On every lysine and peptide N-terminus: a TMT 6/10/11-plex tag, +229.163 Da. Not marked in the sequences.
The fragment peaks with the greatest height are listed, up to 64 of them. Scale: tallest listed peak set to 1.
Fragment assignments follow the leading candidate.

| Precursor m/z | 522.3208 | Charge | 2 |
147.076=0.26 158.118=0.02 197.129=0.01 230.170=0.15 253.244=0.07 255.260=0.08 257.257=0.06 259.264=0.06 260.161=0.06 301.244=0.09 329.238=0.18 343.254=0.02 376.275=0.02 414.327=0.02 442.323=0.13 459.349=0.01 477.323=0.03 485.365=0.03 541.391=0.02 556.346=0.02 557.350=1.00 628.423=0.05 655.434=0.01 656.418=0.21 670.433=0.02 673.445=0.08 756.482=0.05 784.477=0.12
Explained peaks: y1 = 147.08, y2 = 260.16, b1 = 329.24, b2 = 442.32, b3 = 557.35, b4 = 656.42, b5 = 784.48, a1 = 301.24, a2 = 414.33, a4 = 628.42, a5 = 756.48, tag ion = 230.17
Best match: VIDVQIQ 99%
Error: +4.3 ppm; Share of listed intensity explained: 80%; Bond coverage: 6 of 6; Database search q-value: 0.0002; Measured neutral mass: 1042.627 Da; Order not shown by the fragments: none

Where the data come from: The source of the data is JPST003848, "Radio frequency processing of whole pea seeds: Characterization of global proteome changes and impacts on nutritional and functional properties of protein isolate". The material is from Lathyrus oleraceus subsp. oleraceus. Sample conditions: material: seed protein isolate. Enzyme: trypsin. Measured on Q Exactive.